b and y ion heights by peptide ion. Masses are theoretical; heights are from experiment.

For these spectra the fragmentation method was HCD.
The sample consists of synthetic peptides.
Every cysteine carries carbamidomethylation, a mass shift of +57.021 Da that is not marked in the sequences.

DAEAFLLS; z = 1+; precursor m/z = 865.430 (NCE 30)
```
187.071 = 18.99 "b2";
219.134 = 7.00 "y2";
316.114 = 60.01 "b3";
387.151 = 100.00 "b4";
534.219 = 74.02 "b5";
647.304 = 37.01 "b6";
760.388 = 4.00 "b7"
```

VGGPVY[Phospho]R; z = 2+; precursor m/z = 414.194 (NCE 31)
```
157.097 = 13.00 "b2";
175.119 = 7.00 "y1";
214.119 = 4.00 "b3";
307.639 = 49.00 "y4++";
311.171 = 2.00 "b4";
336.149 = 10.00 "y5++";
418.149 = 18.01 "y2";
517.217 = 24.00 "y3";
614.270 = 18.99 "y4";
653.269 = 1.00 "b6";
671.291 = 28.00 "y5";
728.313 = 100.00 "y6"
```

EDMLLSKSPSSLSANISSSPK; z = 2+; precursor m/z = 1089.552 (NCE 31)
```
244.166 = 25.00 "y2";
245.077 = 20.84 "b2";
331.198 = 8.33 "y3";
376.117 = 66.65 "b3";
489.201 = 37.50 "b4";
505.262 = 12.50 "y5";
602.285 = 12.50 "b5";
618.346 = 8.33 "y6";
745.396 = 12.50 "y15++";
788.912 = 12.50 "y16++";
803.426 = 8.33 "y8";
817.412 = 8.33 "b7";
890.458 = 8.33 "y9";
904.444 = 33.33 "b8";
1090.574 = 8.33 "y11";
1177.606 = 8.33 "y12";
1274.659 = 100.00 "y13";
1361.691 = 75.00 "y14";
1489.786 = 20.84 "y15";
1576.818 = 25.00 "y16";
1689.902 = 8.33 "y17"
```